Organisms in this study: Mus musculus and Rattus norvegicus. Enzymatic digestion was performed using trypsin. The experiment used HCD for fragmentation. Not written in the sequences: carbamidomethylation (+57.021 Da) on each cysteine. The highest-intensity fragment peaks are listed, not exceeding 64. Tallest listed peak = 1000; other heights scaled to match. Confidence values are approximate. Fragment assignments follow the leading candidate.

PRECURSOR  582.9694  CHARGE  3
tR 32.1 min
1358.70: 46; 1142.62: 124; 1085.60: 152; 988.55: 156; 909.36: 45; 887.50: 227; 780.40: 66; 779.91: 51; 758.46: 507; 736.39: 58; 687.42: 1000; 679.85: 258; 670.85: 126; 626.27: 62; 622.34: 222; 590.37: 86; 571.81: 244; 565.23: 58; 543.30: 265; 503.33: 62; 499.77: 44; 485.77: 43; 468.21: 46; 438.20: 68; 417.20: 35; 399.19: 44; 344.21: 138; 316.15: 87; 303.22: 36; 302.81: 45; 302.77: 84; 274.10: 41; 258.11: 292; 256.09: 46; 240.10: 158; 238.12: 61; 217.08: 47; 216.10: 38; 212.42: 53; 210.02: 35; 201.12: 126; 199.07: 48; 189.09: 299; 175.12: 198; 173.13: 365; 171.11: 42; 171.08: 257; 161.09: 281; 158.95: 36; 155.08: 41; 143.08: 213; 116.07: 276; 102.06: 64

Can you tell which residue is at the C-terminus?
R, arginine.

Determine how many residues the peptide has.
A total of 17 residues.

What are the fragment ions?
| m/z | ion |
|---|---|
| 175.12 | y1 |
| 303.22 | y2 |
| 503.33 | y4 |
| 590.37 | y5 |
| 687.42 | y6 |
| 344.21 | y6^2 |
| 758.46 | y7 |
| 887.50 | y8 |
| 988.55 | y9 |
| 1085.60 | y10 |
| 543.30 | y10^2 |
| 1142.62 | y11 |
| 571.81 | y11^2 |
| 622.34 | y12^2 |
| 1358.70 | y13 |
| 679.85 | y13^2 |
| 736.39 | y14^2 |
| 779.91 | y15^2 |
| 189.09 | b2 |
| 485.77 | y9-H2O^2 |
| 670.85 | y13-H2O^2 |
| 171.08 | b2-H2O |
| 258.11 | b3-H2O |
| 161.09 | a2 |
| 155.08 | internal GP |
| 173.13 | internal SI-CO |
| 199.07 | internal DT-H2O |
| 201.12 | internal SI |
| 217.08 | internal DT |
| 256.09 | internal DTG-H2O |
| 274.10 | internal DTG |
| 316.15 | internal SID |
| 399.19 | internal PTEA |
| 417.20 | internal TSID |
| 102.06 | imm E |

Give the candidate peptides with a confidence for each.
STSIDTGPTEAPSSLKR
Confidence: confident
Other candidates: -

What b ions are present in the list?
b2.